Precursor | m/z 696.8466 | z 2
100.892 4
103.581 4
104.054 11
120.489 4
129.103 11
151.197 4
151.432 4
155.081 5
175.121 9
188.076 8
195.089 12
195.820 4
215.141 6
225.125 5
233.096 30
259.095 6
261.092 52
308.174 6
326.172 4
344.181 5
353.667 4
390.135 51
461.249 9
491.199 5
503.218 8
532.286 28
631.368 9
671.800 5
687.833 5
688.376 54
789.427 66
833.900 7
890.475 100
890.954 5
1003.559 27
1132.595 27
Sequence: MEELTTGVANTAR
Estimated probability: 99%
Modified residues: none
Mass error: +5.1 ppm
Explained intensity: 82%
Backbone bonds with an ion: 8 of 12
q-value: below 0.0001
Protein: Chemotaxis protein (C3Y92_04050, A0A4P6HIS8)
Residues: 413-425
Neutral mass: 1391.679 Da
Annotated peaks:
immonium M 104.054
y1 175.121
int. LT 215.141
a2 233.096
int. EE 259.095
b2 261.092
int. ELT-18 326.172
int. ELT 344.181
b3 390.135
y4 461.249
b4 503.218
y5 532.286
y7 688.376
y8 789.427
y9 890.475
y10 1003.559
y11 1132.595

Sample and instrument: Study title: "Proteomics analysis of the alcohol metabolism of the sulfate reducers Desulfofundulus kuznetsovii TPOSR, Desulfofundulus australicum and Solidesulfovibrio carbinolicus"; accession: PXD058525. Conditions of this sample: material: cells; genotype: wild type; treatment: electron donor: ethanol; dose: 20 mM; medium: sulfate basal medium with cobalt and vitamin B12; time: mid-exponential phase. The digest was prepared with trypsin. Mass spectrometer Orbitrap Exploris 480, fragmentation HCD.